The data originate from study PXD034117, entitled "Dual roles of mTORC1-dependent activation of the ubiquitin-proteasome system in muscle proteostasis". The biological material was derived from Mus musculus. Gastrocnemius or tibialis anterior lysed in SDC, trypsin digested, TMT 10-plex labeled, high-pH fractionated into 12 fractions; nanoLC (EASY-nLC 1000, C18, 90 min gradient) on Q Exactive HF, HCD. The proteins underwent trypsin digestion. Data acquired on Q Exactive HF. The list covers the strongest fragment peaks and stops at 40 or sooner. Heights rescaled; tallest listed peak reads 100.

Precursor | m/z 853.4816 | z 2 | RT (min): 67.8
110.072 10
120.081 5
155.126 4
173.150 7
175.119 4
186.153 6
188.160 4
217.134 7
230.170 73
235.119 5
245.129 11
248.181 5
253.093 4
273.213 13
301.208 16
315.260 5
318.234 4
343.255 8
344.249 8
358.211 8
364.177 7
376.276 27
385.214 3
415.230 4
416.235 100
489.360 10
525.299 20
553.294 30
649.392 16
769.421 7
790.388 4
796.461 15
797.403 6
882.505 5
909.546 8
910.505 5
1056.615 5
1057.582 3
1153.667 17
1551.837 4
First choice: [+229.1629]-ADHPFLFC[+57.0215]IK[+229.1629] [99%]
Modifications: a TMT 6/10/11-plex tag on the N-terminus, carbamidomethylation on C8 and a TMT 6/10/11-plex tag on K10
Theoretical neutral mass: 1704.9427 Da
Precursor error: +3.5 ppm
Precursor neutral mass: 1704.949 Da
Residues the ladder does not order: none
Fragment matches: [(376.276, "y1"), (489.360, "y2"), (649.392, "y3"), (796.461, "y4"), (909.546, "y5"), (1056.615, "y6"), (1153.667, "y7"), (301.208, "b1"), (416.235, "b2"), (553.294, "b3"), (910.505, "b6"), (273.213, "a1"), (525.299, "a3"), (882.505, "a6"), (217.134, "int(PF-CO)"), (235.119, "int(HP)"), (245.129, "int(PF)"), (253.093, "int(DH)"), (358.211, "int(PFL)"), (110.072, "immonium H"), (120.081, "immonium F"), (230.170, "intact tag")]